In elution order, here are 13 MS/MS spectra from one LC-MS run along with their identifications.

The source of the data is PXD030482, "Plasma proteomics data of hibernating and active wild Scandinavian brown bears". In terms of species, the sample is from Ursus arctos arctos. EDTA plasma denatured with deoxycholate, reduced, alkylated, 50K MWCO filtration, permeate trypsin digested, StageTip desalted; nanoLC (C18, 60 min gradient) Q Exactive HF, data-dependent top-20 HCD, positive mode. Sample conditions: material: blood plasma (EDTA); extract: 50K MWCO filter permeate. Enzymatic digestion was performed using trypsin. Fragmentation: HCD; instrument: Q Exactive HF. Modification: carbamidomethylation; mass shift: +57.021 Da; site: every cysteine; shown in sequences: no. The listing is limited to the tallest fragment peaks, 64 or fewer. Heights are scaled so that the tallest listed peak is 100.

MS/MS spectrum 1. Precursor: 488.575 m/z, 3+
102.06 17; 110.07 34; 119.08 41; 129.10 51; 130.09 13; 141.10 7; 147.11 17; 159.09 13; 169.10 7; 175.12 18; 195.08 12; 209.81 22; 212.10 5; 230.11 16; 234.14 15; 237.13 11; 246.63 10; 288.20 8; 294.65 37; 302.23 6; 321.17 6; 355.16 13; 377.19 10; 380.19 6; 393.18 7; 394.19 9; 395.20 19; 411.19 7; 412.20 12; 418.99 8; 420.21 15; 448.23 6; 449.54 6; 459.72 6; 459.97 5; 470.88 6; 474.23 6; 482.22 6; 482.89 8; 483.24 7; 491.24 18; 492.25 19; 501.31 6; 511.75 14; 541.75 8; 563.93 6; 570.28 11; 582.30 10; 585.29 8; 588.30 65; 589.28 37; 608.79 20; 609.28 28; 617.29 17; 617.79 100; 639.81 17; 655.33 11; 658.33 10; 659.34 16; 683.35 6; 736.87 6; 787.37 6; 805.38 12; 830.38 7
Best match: VHSAPPSEAPAGESK
Match probability: 0.99
Fragment matches:
102.06: imm E
110.07: imm H
129.10: y1-H2O+
130.09: y1-NH3+
147.11: y1+
234.14: y2+
237.13: b2+
246.63: b5++
294.65: y6++
355.16: internal PAGE
377.19: b4-H2O+
394.19: b8-H2O++
395.20: b4+
411.19: internal PPSE
420.21: y4+
482.22: internal PPSEA
482.89: precursor-NH3+++
491.24: y5+
492.25: b5+
588.30: y6+
658.33: b7-H2O+
659.34: y7+
787.37: b8-H2O+
805.38: b8+

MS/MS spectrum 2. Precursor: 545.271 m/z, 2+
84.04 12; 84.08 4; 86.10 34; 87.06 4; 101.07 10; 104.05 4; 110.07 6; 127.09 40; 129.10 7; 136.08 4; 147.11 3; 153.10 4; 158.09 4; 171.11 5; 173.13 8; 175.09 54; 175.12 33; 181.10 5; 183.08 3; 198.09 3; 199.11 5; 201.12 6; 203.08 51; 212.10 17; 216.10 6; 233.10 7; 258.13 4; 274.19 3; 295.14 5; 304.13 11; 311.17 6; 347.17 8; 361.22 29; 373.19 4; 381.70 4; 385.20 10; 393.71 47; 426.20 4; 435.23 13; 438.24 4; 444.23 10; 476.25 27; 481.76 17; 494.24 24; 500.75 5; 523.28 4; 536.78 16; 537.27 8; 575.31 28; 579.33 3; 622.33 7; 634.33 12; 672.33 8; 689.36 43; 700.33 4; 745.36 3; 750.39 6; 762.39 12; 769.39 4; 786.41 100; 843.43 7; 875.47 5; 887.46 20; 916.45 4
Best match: AMTPNVDSVR
Match probability: 0.99
Fragment matches:
87.06: imm N
104.05: imm M
158.09: y1-NH3+
171.11: internal TP-CO
175.09: a2+
175.12: y1+
181.10: internal TP-H2O
199.11: internal TP
203.08: b2+
212.10: internal PN
233.10: internal MT
274.19: y2+
304.13: b3+
311.17: internal PNV
361.22: y3+
385.20: y7-NH3++
393.71: y7++
426.20: internal PNVD
435.23: y8-H2O++
444.23: y8++
476.25: y4+
500.75: y9-H2O++
575.31: y5+
672.33: y6-NH3+
689.36: y6+
769.39: y7-NH3+
786.41: y7+
887.46: y8+

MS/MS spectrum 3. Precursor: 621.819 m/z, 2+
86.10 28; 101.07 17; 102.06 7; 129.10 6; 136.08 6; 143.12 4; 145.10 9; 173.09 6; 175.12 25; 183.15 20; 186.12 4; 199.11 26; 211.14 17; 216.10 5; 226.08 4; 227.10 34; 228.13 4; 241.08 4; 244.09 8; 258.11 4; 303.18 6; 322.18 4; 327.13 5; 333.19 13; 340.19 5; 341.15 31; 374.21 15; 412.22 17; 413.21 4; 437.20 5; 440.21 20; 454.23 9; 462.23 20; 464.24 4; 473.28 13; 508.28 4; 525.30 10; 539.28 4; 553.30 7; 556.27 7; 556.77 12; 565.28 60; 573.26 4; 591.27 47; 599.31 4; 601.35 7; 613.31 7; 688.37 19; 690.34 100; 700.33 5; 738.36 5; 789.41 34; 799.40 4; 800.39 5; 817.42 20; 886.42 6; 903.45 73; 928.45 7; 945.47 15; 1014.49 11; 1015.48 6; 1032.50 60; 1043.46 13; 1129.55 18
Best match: LPENVVEESAR
Match probability: 0.99
Fragment matches:
86.10: imm L/I
102.06: imm E
175.12: y1+
183.15: a2+
199.11: internal PE-CO
211.14: b2+
216.10: internal EN-CO
226.08: internal EN-H2O
227.10: internal PE
244.09: internal EN
322.18: b3-H2O+
333.19: y3+
340.19: b3+
341.15: internal PEN
437.20: b4-NH3+
440.21: internal PENV
454.23: b4+
462.23: y4+
525.30: a5+
539.28: internal PENVV
553.30: b5+
556.27: y10-H2O++
556.77: y10-NH3++
565.28: y10++
573.26: y5-H2O+
591.27: y5+
613.31: precursor-NH3++
690.34: y6+
789.41: y7+
886.42: y8-NH3+
903.45: y8+
1014.49: y9-H2O+
1015.48: y9-NH3+
1032.50: y9+
1129.55: y10+

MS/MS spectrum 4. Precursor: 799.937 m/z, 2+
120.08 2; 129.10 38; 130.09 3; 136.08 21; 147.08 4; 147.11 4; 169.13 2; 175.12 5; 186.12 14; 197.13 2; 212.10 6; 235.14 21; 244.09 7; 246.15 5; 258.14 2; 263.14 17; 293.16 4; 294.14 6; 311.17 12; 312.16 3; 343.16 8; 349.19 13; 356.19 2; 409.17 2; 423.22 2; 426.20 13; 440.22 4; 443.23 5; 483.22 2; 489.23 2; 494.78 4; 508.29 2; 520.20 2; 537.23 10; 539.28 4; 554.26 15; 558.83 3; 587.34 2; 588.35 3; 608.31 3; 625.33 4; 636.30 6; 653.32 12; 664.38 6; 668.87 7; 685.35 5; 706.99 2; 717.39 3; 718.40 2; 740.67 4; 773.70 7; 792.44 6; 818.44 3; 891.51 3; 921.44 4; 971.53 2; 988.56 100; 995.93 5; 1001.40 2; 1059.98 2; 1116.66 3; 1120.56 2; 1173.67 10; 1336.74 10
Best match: YVYGKPVQGVAYVR
Match probability: 0.99
Fragment matches:
136.08: imm Y
169.13: internal PV-CO
175.12: y1+
186.12: internal GK
197.13: internal PV
235.14: a2+
263.14: b2+
349.19: internal YGK
356.19: internal QGVA
426.20: b3+
483.22: b4+
494.78: y9++
508.29: y4+
558.83: y10++
587.34: y11++
664.38: y6+
668.87: y12++
718.40: y13++
792.44: y7+
891.51: y8+
971.53: y9-NH3+
988.56: y9+
1116.66: y10+
1173.67: y11+
1336.74: y12+

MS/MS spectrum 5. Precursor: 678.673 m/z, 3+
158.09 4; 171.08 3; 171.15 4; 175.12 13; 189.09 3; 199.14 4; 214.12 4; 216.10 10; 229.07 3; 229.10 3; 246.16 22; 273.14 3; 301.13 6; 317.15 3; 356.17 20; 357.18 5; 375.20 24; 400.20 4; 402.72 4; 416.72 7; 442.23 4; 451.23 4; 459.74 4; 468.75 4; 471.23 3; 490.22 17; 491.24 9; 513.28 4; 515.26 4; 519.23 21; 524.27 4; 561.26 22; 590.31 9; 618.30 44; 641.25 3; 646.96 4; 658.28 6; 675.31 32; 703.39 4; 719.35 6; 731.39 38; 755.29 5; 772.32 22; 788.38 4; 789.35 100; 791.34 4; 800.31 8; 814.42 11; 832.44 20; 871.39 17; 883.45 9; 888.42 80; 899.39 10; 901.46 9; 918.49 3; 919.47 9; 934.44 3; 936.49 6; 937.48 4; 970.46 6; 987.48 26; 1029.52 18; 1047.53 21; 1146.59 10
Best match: FAHYVITSQVVNNADEAR
Match probability: 0.99
Fragment matches:
158.09: y1-NH3+
171.08: internal TS-H2O
171.15: internal VV-CO
175.12: y1+
189.09: internal TS
199.14: internal VV
214.12: internal VN
216.10: internal SQ
246.16: y2+
273.14: internal HY-CO
301.13: internal HY
317.15: internal TSQ
356.17: b3+
375.20: y3+
416.72: b7++
451.23: b8-H2O++
471.23: internal AHYV
490.22: y4+
491.24: a4+
513.28: internal HYVI
515.26: b9-H2O++
519.23: b4+
524.27: b9++
561.26: y5+
590.31: a5+
618.30: b5+
658.28: y6-NH3+
675.31: y6+
703.39: a6+
731.39: b6+
772.32: y7-NH3+
789.35: y7+
814.42: b7-H2O+
832.44: b7+
871.39: y8-NH3+
888.42: y8+
901.46: b8-H2O+
919.47: b8+
970.46: y9-NH3+
987.48: y9+
1029.52: b9-H2O+
1047.53: b9+
1146.59: b10+

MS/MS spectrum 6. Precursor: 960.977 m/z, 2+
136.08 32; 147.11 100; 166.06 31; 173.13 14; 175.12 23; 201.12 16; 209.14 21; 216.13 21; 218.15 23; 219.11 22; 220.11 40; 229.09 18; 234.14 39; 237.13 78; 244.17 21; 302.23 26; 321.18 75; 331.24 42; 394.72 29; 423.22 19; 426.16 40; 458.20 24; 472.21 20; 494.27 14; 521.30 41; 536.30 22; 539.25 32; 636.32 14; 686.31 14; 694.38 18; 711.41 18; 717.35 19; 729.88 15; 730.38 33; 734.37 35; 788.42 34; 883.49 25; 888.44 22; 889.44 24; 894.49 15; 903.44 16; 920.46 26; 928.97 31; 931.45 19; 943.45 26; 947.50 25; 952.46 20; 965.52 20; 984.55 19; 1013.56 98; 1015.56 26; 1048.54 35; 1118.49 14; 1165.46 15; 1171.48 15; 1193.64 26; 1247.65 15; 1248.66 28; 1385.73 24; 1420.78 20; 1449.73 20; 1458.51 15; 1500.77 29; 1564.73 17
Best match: NNKDSNSLTGNIM(ox)EIVR
Match probability: 0.90
Fragment matches:
175.12: y1+
229.09: b2+
472.21: b4+
883.49: y8-CH4SO+
928.97: precursor-CH4SO++
947.50: y8+
952.46: precursor-NH3++
984.55: y9-CH4SO+
1048.54: y9+
1248.66: y11+
1385.73: y13-CH4SO+
1449.73: y13+
1500.77: y14-CH4SO+
1564.73: y14+

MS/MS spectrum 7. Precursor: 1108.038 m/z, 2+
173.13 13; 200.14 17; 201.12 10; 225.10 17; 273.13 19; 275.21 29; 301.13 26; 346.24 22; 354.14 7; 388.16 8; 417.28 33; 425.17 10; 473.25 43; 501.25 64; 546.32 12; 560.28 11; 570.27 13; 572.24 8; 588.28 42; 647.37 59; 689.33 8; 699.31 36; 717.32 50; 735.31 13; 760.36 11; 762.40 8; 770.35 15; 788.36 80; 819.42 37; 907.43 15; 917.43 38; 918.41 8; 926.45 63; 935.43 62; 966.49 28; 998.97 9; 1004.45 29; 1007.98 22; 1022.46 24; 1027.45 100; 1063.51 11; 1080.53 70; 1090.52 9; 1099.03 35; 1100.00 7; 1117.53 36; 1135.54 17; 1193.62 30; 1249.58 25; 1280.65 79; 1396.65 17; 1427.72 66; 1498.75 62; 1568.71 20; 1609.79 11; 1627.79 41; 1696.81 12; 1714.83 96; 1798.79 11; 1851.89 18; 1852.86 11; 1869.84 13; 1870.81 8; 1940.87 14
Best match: SLYHSEAFSINFGDTEAAKK
Match probability: 0.99
Fragment matches:
173.13: a2+
200.14: internal AK
201.12: b2+
225.10: internal HS
273.13: internal YH-CO
275.21: y2+
301.13: internal YH
346.24: y3+
354.14: internal HSE
388.16: internal YHS
417.28: y4+
425.17: internal HSEA
473.25: a4+
501.25: b4+
546.32: y5+
560.28: a5+
570.27: b5-H2O+
588.28: b5+
647.37: y6+
689.33: a6+
699.31: b6-H2O+
717.32: b6+
760.36: a7+
762.40: y7+
770.35: b7-H2O+
788.36: b7+
819.42: y8+
907.43: a8+
926.45: y17++
935.43: b8+
966.49: y9+
998.97: y18-H2O++
1004.45: b9-H2O+
1007.98: y18++
1022.46: b9+
1063.51: y10-NH3+
1080.53: y10+
1099.03: precursor-H2O++
1117.53: b10-H2O+
1135.54: b10+
1193.62: y11+
1249.58: b11+
1280.65: y12+
1396.65: b12+
1427.72: y13+
1498.75: y14+
1568.71: b14+
1609.79: y15-H2O+
1627.79: y15+
1696.81: y16-H2O+
1714.83: y16+
1798.79: b16+
1851.89: y17+
1869.84: b17+
1940.87: b18+

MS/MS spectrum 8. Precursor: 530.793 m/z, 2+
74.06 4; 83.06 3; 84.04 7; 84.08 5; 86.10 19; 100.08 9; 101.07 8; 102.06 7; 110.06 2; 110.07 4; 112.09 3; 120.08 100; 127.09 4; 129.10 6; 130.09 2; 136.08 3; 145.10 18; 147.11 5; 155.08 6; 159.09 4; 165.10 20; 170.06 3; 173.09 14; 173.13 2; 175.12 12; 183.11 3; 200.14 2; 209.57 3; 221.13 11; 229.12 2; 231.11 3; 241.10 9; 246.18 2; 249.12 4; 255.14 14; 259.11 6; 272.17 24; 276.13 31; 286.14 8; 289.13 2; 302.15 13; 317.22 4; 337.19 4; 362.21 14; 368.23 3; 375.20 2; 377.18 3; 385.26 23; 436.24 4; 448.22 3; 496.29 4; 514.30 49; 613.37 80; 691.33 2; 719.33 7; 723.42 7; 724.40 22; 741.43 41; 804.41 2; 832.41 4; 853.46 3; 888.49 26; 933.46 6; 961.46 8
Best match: ATFQVELPR
Match probability: 0.99
Fragment matches:
74.06: imm T
84.04: imm E-H2O
86.10: imm L/I
101.07: imm Q
102.06: imm E
112.09: imm R-NH3
120.08: imm F
145.10: a2+
155.08: b2-H2O+
173.09: b2+
175.12: y1+
221.13: internal TF-CO
229.12: internal VE
231.11: internal TF-H2O
249.12: internal TF
255.14: y2-NH3+
272.17: y2+
276.13: internal FQ
302.15: b3-H2O+
362.21: y6-H2O++
368.23: y3-NH3+
375.20: internal FQV
377.18: internal TFQ
385.26: y3+
436.24: y7-NH3++
448.22: b4+
496.29: y4-H2O+
514.30: y4+
613.37: y5+
723.42: y6-H2O+
724.40: y6-NH3+
741.43: y6+
888.49: y7+

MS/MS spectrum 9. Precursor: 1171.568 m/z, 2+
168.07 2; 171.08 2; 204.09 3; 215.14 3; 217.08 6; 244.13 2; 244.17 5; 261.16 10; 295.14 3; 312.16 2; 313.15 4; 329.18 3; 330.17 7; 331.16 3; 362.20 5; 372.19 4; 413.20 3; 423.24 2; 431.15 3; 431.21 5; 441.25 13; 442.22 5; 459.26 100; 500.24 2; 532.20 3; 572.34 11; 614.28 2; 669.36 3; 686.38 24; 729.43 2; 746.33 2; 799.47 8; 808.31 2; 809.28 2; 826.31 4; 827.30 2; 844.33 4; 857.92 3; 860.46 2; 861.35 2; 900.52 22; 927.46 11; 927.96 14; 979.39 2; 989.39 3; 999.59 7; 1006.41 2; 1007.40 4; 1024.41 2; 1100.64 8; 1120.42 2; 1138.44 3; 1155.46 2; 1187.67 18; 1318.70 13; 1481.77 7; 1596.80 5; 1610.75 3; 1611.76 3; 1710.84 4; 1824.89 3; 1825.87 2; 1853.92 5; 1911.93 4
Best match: TDLTSNNDYMSTVTINIPTNK
Match probability: 0.99
Fragment matches:
215.14: internal LT
217.08: b2+
244.13: y2-NH3+
261.16: y2+
295.14: internal PTN-H2O
312.16: b3-H2O+
313.15: internal PTN
329.18: internal TIN
330.17: b3+
362.20: y3+
413.20: b4-H2O+
431.15: internal SNND
431.21: b4+
441.25: y4-H2O+
459.26: y4+
500.24: b5-H2O+
572.34: y5+
614.28: b6-H2O+
669.36: y6-NH3+
686.38: y6+
746.33: b7+
799.47: y7+
844.33: b8-NH3+
861.35: b8+
900.52: y8+
999.59: y9+
1006.41: b9-H2O+
1007.40: b9-NH3+
1024.41: b9+
1100.64: y10+
1138.44: b10-NH3+
1155.46: b10+
1187.67: y11+
1318.70: y12+
1481.77: y13+
1596.80: y14+
1710.84: y15+
1824.89: y16+
1911.93: y17+

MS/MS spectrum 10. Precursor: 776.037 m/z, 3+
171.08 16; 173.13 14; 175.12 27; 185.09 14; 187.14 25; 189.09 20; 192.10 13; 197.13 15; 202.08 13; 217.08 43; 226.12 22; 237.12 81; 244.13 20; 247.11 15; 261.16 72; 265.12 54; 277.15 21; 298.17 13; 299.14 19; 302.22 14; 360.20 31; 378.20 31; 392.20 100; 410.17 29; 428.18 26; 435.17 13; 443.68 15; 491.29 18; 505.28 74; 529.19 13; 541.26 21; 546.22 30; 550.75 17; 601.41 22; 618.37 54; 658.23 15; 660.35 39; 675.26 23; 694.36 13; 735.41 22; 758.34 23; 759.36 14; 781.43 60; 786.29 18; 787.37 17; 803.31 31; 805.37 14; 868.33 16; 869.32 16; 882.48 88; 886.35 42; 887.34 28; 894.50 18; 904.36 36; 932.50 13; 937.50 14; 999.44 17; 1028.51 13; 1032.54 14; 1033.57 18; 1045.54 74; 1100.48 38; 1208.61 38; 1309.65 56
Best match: TDSNQEQTITYYTYLIMNK
Match probability: 0.99
Fragment matches:
189.09: a2+
202.08: internal SN
217.08: b2+
237.12: internal TY-CO
244.13: y2-NH3+
247.11: internal TY-H2O
261.16: y2+
265.12: internal TY
277.15: internal YL
378.20: internal ITY
392.20: y3+
410.17: internal TYY-H2O
428.18: internal TYY
491.29: internal TYLI
505.28: y4+
529.19: b5-NH3+
546.22: b5+
618.37: y5+
658.23: b6-NH3+
675.26: b6+
781.43: y6+
786.29: b7-NH3+
803.31: b7+
882.48: y7+
886.35: b8-H2O+
887.34: b8-NH3+
904.36: b8+
999.44: b9-H2O+
1028.51: y8-NH3+
1045.54: y8+
1100.48: b10-H2O+
1208.61: y9+
1309.65: y10+

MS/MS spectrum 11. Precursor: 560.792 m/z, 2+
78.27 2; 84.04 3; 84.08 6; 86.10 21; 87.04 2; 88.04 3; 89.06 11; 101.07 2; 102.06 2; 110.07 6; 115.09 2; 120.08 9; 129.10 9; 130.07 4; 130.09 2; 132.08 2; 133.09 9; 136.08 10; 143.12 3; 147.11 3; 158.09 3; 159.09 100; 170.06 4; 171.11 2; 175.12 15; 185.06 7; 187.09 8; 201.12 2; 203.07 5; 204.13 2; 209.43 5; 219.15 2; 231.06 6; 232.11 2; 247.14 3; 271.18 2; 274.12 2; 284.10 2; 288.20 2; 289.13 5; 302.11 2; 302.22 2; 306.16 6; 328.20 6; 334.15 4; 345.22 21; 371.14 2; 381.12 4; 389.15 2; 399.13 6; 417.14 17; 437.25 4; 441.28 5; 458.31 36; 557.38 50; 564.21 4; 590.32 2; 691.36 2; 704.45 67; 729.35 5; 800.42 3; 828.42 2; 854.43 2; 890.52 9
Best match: DDWFVLGLR
Match probability: 0.99
Fragment matches:
86.10: imm L/I
88.04: a1+
120.08: imm F
143.12: internal LG-CO
158.09: y1-NH3+
159.09: imm W
171.11: internal LG
175.12: y1+
203.07: a2+
219.15: internal FV-CO
231.06: b2+
247.14: internal FV
271.18: y2-NH3+
274.12: internal DW-CO
288.20: y2+
302.11: internal DW
306.16: internal WF-CO
328.20: y3-NH3+
334.15: internal WF
345.22: y3+
389.15: a3+
399.13: b3-H2O+
417.14: b3+
437.25: y7-NH3++
441.28: y4-NH3+
458.31: y4+
557.38: y5+
564.21: b4+
704.45: y6+
890.52: y7+
Further peaks fit a co-eluting peptide: LRTEGDGVYTLNSEK, charge 3, m/z 561.28; its peaks: y1+ 147.11, y5+ 590.32, y6+ 691.36, b7+ 729.35, b8+ 828.42, y7+ 854.43

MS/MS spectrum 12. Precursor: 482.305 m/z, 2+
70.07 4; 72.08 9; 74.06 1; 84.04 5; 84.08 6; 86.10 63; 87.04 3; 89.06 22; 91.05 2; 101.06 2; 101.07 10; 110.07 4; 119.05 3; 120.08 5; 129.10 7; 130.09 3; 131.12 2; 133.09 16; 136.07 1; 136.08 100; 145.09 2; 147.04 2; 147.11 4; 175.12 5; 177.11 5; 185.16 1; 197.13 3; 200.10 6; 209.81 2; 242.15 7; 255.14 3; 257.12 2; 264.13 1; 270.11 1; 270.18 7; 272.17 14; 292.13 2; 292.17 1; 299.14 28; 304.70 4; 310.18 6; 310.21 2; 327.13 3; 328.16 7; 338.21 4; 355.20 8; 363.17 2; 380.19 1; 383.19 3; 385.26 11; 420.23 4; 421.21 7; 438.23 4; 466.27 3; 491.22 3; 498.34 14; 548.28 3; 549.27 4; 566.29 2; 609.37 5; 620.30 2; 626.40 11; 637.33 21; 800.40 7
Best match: (pyro)-QIIQLLPR
Match probability: 0.90
Fragment matches:
70.07: imm P
84.04: a1+
86.10: imm L/I
101.07: imm Q
175.12: y1+
197.13: a2+
255.14: y2-NH3+
272.17: y2+
310.21: a3+
338.21: b3+
385.26: y3+
466.27: b4+
498.34: y4+
609.37: y5-NH3+
626.40: y5+

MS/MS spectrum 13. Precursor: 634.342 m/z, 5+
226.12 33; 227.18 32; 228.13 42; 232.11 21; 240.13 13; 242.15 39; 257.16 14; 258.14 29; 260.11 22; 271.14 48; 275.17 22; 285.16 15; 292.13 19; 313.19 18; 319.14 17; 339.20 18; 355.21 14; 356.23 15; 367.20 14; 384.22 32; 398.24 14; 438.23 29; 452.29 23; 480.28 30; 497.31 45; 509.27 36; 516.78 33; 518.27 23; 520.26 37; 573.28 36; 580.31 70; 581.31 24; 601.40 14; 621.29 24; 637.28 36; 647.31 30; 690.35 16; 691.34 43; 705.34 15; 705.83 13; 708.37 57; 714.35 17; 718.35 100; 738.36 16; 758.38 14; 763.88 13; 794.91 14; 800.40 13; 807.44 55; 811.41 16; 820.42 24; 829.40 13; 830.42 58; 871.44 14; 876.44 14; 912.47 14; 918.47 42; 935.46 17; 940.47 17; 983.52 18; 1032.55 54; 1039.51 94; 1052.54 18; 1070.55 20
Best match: LLGNVLVCVLAHHFGKEFTPQVQAAYQK
Match probability: 0.90
Fragment matches:
227.18: b2+
257.16: y2-H2O+
258.14: y2-NH3+
271.14: internal GNV
275.17: y2+
285.16: internal LGN
384.22: internal LGNV
398.24: b4+
438.23: y3+
480.28: b5-NH3+
497.31: b5+
509.27: y4+
516.78: y9++
580.31: y5+
581.31: y15+++
691.34: y6-NH3+
708.37: y6+
807.44: y7+
820.42: y21+++
918.47: y8-NH3+
1032.55: y9+
Further peaks fit a co-eluting peptide: LQALKEDGGASLAEYHAK, charge 3, m/z 634.33; its peaks: b2+ 242.15, b3+ 313.19, y3+ 355.21, y4+ 518.27, y5+ 647.31, y6+ 718.35, b10+ 983.52, b11+ 1070.55